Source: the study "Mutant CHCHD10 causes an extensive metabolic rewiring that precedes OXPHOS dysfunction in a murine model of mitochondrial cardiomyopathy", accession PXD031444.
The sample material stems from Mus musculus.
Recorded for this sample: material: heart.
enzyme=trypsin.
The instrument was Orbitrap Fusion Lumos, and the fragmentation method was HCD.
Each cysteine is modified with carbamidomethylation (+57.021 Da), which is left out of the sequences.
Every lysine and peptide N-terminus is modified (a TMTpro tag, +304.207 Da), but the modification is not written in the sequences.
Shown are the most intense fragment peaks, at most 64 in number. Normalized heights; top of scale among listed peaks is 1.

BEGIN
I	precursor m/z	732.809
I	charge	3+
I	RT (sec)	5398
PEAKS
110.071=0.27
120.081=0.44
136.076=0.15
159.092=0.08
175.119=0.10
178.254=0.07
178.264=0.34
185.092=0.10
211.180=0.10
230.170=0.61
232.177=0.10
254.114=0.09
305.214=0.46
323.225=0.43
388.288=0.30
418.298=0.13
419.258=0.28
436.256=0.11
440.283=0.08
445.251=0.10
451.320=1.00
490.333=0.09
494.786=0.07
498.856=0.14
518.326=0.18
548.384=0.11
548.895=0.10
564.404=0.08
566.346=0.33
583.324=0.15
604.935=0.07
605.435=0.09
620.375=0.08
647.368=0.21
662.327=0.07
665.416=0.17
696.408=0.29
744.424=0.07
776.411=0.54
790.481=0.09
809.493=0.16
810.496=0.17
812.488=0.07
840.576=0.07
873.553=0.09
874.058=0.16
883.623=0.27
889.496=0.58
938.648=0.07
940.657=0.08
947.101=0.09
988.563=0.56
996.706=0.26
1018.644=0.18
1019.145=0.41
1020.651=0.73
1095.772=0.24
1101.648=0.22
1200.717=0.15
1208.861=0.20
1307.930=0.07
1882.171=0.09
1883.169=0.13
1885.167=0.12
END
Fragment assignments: y1+ +K 451.320, y2+ +K 883.623, y3+ +L 996.706, y3++ 498.856, y4+ +V 1095.772, y5+ +I 1208.861, y5++ 604.935, y6+ +V 1307.930, b1+ +N 419.258, b2+ +V 518.326, b3+ +E 647.368, b4+ +E 776.411, b5+ +L 889.496, b6+ +V 988.563, b7+ +I 1101.648, b8+ +V 1200.717, b10++ +LK 873.553, a2+ 490.333, tag ion 305.214, y5++ iso1 605.435, b10++ iso1 874.058
Match: NVEELVIVLKK (99%)
Mods: only the fixed ones | Chemical formula: C83[13C]21H181N17[15N]6O26 | Calculated mass: 2195.4075 Da | Matched intensity: 44% | Bonds covered: 10 of 10 | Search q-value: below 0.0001 | Protein: Coatomer subunit beta (Copb1, Q9JIF7) | Position in protein: 352-362 | Observed mass: 2195.405 Da | Order not fixed by the main ion series: none
Apparently also in the isolation window: MFLITNSPSSFVDK (3+, m/z 732.08): y2+ 566.346, b2+ 583.324, y3+ 665.416, b3+ 696.408, b4+ 809.493, y4+ 812.488